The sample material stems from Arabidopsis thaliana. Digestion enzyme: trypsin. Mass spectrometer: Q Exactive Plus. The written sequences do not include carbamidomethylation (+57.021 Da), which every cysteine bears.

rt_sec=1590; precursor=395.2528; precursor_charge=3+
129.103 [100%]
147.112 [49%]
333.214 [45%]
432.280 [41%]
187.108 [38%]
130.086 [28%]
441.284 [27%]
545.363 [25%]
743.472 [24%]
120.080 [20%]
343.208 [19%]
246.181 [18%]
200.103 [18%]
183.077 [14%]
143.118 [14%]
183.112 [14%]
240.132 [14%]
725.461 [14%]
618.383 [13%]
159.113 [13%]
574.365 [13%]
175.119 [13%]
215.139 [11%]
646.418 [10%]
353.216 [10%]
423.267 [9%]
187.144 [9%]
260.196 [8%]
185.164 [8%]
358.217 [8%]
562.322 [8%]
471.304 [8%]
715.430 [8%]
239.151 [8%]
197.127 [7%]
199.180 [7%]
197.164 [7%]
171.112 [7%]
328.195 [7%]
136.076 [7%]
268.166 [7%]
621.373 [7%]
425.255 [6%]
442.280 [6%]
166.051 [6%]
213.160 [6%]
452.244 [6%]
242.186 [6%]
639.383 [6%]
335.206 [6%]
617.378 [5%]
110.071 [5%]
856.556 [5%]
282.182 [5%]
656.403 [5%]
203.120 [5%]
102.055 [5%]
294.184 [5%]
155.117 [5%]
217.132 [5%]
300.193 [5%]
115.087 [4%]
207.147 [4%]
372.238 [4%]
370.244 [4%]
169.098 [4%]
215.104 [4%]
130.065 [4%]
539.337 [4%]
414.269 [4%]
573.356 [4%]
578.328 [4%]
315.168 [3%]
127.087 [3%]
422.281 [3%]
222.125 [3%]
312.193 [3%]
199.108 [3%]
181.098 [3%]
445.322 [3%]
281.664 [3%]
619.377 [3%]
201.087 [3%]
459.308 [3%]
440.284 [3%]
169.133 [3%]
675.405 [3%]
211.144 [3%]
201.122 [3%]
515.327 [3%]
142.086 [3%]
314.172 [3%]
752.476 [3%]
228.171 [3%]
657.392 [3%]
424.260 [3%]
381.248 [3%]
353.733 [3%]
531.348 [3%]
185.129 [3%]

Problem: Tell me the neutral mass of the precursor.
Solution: The m/z less the proton mass (1.00728), all multiplied by 3, is 1182.737 Da.

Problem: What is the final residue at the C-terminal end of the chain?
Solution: K, lysine.

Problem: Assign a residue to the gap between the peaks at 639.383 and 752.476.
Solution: Here the gap is 113.093, a match for leucine or isoleucine (L/I) with its residue mass of 113.084.

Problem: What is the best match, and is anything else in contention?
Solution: AQKLPTLVSVK
Reliability: 0.99

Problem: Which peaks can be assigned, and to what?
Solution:
y1	147.112
y2	246.181
y3	333.214
y4	432.280
y5	545.363
y6	646.418
y7	743.472
y7^2	372.238
y8	856.556
b2	200.103
b3	328.195
b4	441.284
b6	639.383
b7	752.476
y1-H2O	129.103
y1-NH3	130.086
y2-H2O	228.171
y4-H2O	414.269
y7-H2O	725.461
b2-NH3	183.077
b4-H2O	423.267
b4-NH3	424.260
b6-H2O	621.373
internal LVS-H2O	282.182
internal LPT-H2O	294.184
internal LVS	300.193
internal LPT	312.193
internal QKL	370.244

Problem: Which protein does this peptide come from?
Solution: Probable N-acetyl-gamma-glutamyl-phosphate reductase, chloroplastic (At2g19940, Q93Z70), residues 108 to 118; number of other genes with the same peptide: 1.

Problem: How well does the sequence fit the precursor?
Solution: The computed m/z is 395.2518; the error is therefore +2.5 ppm.